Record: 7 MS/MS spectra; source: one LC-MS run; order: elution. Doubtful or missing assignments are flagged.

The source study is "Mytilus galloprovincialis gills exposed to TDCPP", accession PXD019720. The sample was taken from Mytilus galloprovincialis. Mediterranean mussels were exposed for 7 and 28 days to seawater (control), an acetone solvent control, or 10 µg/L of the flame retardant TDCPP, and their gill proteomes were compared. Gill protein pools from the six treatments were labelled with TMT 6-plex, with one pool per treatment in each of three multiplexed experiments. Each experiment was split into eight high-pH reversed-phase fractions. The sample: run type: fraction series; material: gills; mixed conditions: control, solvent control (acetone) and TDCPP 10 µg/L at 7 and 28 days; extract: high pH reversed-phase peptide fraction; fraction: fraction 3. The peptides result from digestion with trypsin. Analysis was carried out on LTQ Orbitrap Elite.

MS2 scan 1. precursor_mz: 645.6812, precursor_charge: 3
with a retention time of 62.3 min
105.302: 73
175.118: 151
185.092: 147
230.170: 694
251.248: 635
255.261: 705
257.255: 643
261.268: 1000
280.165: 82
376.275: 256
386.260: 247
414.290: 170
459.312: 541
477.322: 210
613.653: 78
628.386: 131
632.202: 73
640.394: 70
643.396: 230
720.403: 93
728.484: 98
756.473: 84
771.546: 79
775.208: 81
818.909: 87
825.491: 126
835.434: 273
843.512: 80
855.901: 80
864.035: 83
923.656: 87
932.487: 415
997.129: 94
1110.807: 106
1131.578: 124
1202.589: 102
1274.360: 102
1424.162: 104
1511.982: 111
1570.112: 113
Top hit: TK[TMT6plex]PSISC[Carbamidomethyl]PDDQTK[TMT6plex]
Reliability: 99%
Calculated mass: 1934.0185 Da
From protein: Laminin G domain-containing protein (MGAL_10B092396A, A0A8B6CD52)
Location: 211-223
Stretches of unproven order: T1-K2, P3-S4, D10-Q11
Peak annotations: 230.170 [tag ion]; 376.275 [y1]; 459.312 [b2]; 477.322 [y2]; 643.396 [b4]; 720.403 [y4]; 728.484 [a5]; 756.473 [b5]; 835.434 [y5]; 843.512 [b6]; 932.487 [y6]

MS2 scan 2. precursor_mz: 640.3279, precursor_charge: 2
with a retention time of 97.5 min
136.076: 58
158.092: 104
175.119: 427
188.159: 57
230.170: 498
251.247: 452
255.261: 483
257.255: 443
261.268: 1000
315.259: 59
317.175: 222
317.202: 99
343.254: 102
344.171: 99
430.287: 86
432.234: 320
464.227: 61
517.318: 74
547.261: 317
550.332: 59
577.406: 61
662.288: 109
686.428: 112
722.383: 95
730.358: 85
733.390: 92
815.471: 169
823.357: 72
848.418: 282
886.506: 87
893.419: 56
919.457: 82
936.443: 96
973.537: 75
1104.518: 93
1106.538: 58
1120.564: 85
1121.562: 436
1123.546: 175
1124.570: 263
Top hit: [TMT6plex]-SLSTN[Deamidated]DAWR
Reliability: 99%
Calculated mass: 1278.6407 Da
Stretches of unproven order: none
Peak annotations: 158.092 [y1-NH3]; 175.119 [y1]; 230.170 [tag ion]; 317.202 [b1]; 344.171 [y2-NH3]; 430.287 [b2]; 432.234 [y3]; 517.318 [b3]; 547.261 [y4]; 662.288 [y5]; 733.390 [b5]; 848.418 [b6]; 919.457 [b7]

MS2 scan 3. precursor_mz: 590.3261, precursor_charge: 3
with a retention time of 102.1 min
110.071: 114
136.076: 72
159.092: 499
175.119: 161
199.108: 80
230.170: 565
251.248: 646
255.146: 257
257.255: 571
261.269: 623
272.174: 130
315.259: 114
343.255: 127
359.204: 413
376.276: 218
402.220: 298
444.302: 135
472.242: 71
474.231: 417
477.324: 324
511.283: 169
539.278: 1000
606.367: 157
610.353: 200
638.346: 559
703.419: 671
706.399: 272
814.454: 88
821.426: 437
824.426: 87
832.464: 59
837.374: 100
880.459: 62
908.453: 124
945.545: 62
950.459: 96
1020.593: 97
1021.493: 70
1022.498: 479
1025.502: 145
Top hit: [TMT6plex]-GDHVWLEPETK[TMT6plex]
Reliability: 99%
Calculated mass: 1767.9561 Da
From protein: Myosin VII (MGAL_10B076755, A0A8B6H951)
Location: 15-25
Stretches of unproven order: G1-D2
Peak annotations: 110.071 [immonium H]; 159.092 [immonium W]; 230.170 [tag ion]; 376.276 [y1]; 402.220 [b2]; 477.324 [y2]; 511.283 [a3]; 539.278 [b3]; 606.367 [y3]; 610.353 [a4]; 638.346 [b4]; 703.419 [y4]; 814.454 [y5-H2O]; 824.426 [b5]; 832.464 [y5]; 945.545 [y6]

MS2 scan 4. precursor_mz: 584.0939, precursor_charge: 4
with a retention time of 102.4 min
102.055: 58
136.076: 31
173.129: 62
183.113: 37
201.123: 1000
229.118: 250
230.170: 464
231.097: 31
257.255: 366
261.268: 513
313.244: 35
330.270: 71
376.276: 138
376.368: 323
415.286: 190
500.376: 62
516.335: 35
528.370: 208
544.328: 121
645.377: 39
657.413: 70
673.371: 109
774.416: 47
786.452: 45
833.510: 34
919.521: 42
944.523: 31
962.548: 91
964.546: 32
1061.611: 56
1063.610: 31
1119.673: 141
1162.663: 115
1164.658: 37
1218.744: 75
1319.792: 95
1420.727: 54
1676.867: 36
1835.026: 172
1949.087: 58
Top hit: DLLGK[TMT6plex]EETVEEQK[TMT6plex]K[TMT6plex]
Reliability: 85%
Calculated mass: 2332.3458 Da
From protein: Myosin heavy chain (MGAL_10B062845, A0A8B6EPW8)
Location: 1104-1117
Stretches of unproven order: D1-L2, L3-E7, E10-K13
Peak annotations: 102.055 [immonium E]; 201.123 [a2]; 229.118 [b2]; 230.170 [tag ion]; 376.276 [y1]; 528.370 [internal-LGK[TMT6plex]]; 544.328 [internal-GK[TMT6plex]E]; 657.413 [internal-LGK[TMT6plex]E]; 673.371 [internal-GK[TMT6plex]EE]; 1119.673 [y5]; 1218.744 [y6]; 1319.792 [y7]

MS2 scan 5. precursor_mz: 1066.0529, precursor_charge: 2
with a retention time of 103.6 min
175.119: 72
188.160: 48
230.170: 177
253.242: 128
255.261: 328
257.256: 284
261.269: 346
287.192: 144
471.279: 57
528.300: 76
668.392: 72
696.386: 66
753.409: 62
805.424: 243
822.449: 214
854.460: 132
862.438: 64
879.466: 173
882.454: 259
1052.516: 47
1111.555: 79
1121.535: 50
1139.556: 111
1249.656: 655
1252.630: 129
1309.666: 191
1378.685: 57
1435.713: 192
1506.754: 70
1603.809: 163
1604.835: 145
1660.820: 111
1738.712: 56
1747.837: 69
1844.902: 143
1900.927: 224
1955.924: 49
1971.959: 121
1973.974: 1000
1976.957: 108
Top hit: [TMT6plex]-GPSGPAGEP[Oxidation]GSLGPPGPIGER
Reliability: 75%
Peak annotations: 175.119 [y1]; 230.170 [tag ion]; 287.192 [b1]; 471.279 [b3]; 528.300 [b4]; 668.392 [a6]; 696.386 [b6]; 753.409 [b7]; 805.424 [y8-NH3]; 822.449 [y8]; 854.460 [a8]; 862.438 [y9-NH3]; 879.466 [y9]; 882.454 [b8]; 1052.516 [b10]; 1111.555 [a11]; 1121.535 [b11-H2O]; 1139.556 [b11]; 1249.656 [y13]; 1252.630 [b12]; 1309.666 [b13]; 1378.685 [y14]; 1435.713 [y15]; 1506.754 [y16]; 1603.809 [y17]; 1660.820 [y18]; 1747.837 [y19]; 1844.902 [y20]

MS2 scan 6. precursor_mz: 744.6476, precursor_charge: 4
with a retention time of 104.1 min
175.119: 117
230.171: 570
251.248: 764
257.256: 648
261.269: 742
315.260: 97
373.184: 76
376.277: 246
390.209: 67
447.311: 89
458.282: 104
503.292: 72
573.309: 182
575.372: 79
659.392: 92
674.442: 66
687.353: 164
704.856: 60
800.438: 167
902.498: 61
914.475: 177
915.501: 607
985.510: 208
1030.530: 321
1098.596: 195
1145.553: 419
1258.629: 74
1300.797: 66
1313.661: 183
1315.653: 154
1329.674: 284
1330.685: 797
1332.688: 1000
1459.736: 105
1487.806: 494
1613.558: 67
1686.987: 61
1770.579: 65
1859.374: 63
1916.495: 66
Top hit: [TMT6plex]-KSIQTENDLDNTQTQLQDVQAK[TMT6plex]
Reliability: 70%
Lower-ranked matches: K[TMT6plex]SIQTENDLDNTQTQLQDVQAK[TMT6plex], probability 15%
Peak annotations, assuming the first: 230.171 [tag ion]; 376.277 [y1]; 447.311 [y2]; 573.309 [b8++]; 575.372 [y3]; 674.442 [y4]; 687.353 [b10++]; 1030.530 [y16++]; 1145.553 [y18++]

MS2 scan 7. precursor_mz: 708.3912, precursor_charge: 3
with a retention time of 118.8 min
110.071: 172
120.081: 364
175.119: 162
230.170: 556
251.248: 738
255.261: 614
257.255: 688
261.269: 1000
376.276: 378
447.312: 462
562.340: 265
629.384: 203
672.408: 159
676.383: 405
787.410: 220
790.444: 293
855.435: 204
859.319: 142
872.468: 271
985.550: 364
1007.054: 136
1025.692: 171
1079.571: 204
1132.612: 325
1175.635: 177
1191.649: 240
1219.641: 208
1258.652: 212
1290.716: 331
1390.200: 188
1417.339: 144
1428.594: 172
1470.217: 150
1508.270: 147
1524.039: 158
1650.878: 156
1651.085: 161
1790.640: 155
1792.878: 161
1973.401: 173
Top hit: [TMT6plex]-RVEEELFSVQNDAK[TMT6plex] isolated at M+1
Reliability: 99%
Calculated mass: 2121.1472 Da
From protein: Centrosomal protein CEP128 (MGAL_10B056176, A0A8B6FR98)
Location: 68-81
Stretches of unproven order: R1-E5, V9-Q10
Peak annotations: 120.081 [immonium F]; 230.170 [tag ion]; 376.276 [y1]; 447.312 [y2]; 562.340 [y3]; 676.383 [y4]; 787.410 [y5-NH3]; 855.435 [b5-NH3]; 872.468 [b5]; 985.550 [b6]; 1132.612 [b7]; 1191.649 [a8]; 1219.641 [b8]